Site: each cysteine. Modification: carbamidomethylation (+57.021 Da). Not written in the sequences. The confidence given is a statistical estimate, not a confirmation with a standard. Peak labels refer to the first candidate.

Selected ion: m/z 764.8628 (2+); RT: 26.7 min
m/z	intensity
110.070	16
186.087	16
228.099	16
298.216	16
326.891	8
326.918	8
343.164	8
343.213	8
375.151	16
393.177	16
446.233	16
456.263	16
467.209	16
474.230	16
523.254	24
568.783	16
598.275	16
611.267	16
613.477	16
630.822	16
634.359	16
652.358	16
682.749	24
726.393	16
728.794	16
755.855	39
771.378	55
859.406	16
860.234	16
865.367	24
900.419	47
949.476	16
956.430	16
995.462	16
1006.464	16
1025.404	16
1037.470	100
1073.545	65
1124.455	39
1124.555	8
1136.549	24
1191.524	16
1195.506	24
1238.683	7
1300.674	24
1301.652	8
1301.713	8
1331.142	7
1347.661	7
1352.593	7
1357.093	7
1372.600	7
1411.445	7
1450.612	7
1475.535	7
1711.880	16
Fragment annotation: 110.07 [imm H], 228.10 [b3-H2O], 393.18 [b4], 474.23 [b5-H2O], 523.25 [y4], 568.78 [y9++], 755.86 [parent-H2O++], 771.38 [y6], 859.41 [b8], 900.42 [y7], 1006.46 [b9], 1037.47 [y8], 1136.55 [y9], 1191.52 [b11]
Sequence: GTSFVHETFGQYR
Assignment confidence: 99%
Mods: none
Theoretical neutral mass: 1527.7106 Da
Precursor mass error: +0.3 ppm
Matched intensity: 40%
Protein match: Aldo-keto reductase family 4 member like (CEY00_Acc16837, A0A2R6QKD3)
Location: 293-305
Organism: Actinidia chinensis
Order taken from the database: G1-F4, G10-Q11, Y12-R13

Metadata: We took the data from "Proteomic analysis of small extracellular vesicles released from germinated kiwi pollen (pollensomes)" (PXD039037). This one is from Actinidia chinensis. Recorded for this sample: material: extracellular vesicles from pollen; treatment: germinated pollen; medium: germination medium (10% sucrose, boric acid, calcium nitrate). For digestion, trypsin was used. Data acquired on TripleTOF 6600.